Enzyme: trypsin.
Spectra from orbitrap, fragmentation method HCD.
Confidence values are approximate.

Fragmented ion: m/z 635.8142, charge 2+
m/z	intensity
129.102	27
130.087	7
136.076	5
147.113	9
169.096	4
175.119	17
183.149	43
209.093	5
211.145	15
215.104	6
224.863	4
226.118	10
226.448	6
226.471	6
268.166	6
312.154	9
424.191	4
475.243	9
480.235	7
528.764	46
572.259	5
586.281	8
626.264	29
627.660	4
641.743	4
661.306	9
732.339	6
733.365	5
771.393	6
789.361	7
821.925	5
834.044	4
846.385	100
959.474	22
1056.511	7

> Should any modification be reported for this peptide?
None.

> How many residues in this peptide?
The peptide has 12 residues.

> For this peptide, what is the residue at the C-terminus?
Arginine, written R.

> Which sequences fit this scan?
VDPIGGAADYHR
ID confidence: 99%

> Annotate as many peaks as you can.
175.119  y1+
475.243  y3+
661.306  y5+
732.339  y6+
789.361  y7+
846.385  y8+
959.474  y9+
480.235  y9++
1056.511  y10+
528.764  y10++
586.281  y11++
215.104  b2+
312.154  b3+
572.259  y4-H2O+
183.149  internal-PI-CO
211.145  internal-PI
268.166  internal-PIG
136.076  immonium Y